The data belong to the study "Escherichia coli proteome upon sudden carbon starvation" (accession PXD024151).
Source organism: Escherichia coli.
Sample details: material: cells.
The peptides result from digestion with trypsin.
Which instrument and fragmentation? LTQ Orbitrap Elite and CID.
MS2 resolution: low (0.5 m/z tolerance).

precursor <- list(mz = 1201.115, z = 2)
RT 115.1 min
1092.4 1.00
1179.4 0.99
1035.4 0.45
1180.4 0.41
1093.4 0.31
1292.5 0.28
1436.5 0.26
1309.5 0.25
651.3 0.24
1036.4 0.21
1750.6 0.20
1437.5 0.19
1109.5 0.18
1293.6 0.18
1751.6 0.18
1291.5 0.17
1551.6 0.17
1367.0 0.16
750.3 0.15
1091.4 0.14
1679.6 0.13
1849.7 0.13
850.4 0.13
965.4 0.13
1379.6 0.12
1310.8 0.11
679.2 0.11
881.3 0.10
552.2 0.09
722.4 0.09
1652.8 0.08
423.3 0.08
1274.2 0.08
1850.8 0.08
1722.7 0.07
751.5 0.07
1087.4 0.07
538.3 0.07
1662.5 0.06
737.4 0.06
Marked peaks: 679.2 y6, 750.3 y7, 881.3 y8, 1035.4 y10, 1092.4 y11, 1179.4 y12, 1292.5 y13, 1379.6 y14, 1436.5 y15, 1551.6 y16, 1679.6 y17, 1750.6 y18, 1849.7 y19, 1087.4 y22 2+, 552.2 b5, 651.3 b6, 722.4 b7, 850.4 b8, 965.4 b9, 1109.5 b11, 1309.5 b13, 1722.7 b18, 1662.5 y17-NH3, 1091.4 b11-H2O, 1291.5 b13-H2O, 1036.4 y10 iso1, 1093.4 y11 iso1, 1180.4 y12 iso1, 1293.6 y13 iso1, 1437.5 y15 iso1, 1751.6 y18 iso1, 1850.8 y19 iso1
Proposed sequence: IDPIIVAQDGSLSGPGMAC[Carbamidomethyl]TTVAK
Match probability: 99%
Alternative assignments: none in contention
Modifications: carbamidomethylation on C19; Monoisotopic mass: 2400.2029 Da; Explained intensity: 91%; From protein: Endolytic peptidoglycan transglycosylase RlpA (rlpA, Q8XBQ1); Neutral mass: 2400.215 Da; Stretches of unproven order: I1-D2, P3-I5, P15-G16, C19-K24